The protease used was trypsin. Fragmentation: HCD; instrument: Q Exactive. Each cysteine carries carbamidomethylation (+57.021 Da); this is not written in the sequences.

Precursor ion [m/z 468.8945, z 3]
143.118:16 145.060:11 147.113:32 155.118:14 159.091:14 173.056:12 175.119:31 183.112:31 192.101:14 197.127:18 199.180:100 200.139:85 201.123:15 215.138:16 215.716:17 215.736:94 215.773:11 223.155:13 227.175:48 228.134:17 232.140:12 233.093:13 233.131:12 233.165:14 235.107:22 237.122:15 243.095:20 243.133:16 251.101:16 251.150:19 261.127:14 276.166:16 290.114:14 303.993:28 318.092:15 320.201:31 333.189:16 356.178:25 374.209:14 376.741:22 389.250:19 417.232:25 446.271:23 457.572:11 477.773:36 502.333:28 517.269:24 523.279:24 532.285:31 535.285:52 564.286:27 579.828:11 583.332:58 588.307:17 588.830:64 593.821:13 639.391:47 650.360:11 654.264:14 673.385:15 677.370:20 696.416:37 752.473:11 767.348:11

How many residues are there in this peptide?
12 residues long.

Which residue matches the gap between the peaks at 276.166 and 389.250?
With a residue mass of 113.084, leucine or isoleucine (L/I) matches the gap of 113.084.

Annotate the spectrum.
535.285 (y9^2+), 639.391 (y5), 477.773 (y8^2+), 175.119 (y1), 320.201 (y5^2+), 502.333 (y4), 376.741 (y6^2+), 389.250 (y3), 276.166 (y2), 173.056 (b2), 752.473 (y6), 145.060 (a2)

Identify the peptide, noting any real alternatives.
GDYDSDIHLITR
Confidence: 90%
Other candidates: n/a

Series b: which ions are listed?
b2.

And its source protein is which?
Centrosomal protein 135 (CEP135, F1ME99), residues 492 to 503.

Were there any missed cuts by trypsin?
No missed cleavages.